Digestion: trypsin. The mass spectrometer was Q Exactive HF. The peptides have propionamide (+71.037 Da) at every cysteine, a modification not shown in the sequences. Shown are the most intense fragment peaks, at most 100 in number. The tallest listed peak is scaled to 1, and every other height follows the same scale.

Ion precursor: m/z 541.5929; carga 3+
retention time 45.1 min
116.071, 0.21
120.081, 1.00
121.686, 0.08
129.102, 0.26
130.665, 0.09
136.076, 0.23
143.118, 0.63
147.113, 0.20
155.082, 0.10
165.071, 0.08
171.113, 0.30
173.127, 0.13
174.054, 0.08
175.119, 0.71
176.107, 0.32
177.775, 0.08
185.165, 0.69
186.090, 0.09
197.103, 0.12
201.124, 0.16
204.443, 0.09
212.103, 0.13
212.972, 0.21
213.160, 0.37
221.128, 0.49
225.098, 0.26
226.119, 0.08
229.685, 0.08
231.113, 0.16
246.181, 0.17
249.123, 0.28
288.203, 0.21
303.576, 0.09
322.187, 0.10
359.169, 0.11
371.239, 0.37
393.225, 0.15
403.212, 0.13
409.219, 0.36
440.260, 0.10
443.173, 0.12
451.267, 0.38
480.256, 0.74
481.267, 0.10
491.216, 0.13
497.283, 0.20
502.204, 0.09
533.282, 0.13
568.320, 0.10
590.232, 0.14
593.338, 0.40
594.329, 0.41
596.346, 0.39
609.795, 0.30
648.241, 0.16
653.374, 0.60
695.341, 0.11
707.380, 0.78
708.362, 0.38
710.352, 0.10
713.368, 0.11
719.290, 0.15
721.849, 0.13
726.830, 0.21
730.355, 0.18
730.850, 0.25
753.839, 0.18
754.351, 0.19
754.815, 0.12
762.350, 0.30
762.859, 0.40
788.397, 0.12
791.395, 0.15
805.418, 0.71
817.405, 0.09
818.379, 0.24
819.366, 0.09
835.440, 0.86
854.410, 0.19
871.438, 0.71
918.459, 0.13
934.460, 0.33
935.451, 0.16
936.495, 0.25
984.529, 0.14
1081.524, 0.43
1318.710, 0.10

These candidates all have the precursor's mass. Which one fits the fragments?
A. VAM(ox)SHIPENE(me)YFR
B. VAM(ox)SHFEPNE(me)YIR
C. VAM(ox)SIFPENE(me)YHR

B.

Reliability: high, 90%
Peak identities: imm(F) at 120.08, imm(Y) at 136.08, a2 at 143.12, b2 at 171.11, y1 at 175.12, y2 at 288.20, y6 2+ at 403.21, y3 at 451.27, y4 at 594.33, y9 2+ at 609.80, y5 at 708.36, y11 2+ at 726.83, y12-CH4SO 2+ at 730.36, y12-CH4SO 2+ 13C at 730.85, y12-NH3 2+ at 753.84, b7-CH4SO at 754.35, y12 2+ at 762.35, y6-NH3 at 788.40, y6 at 805.42, y7 at 934.46, y8 at 1081.52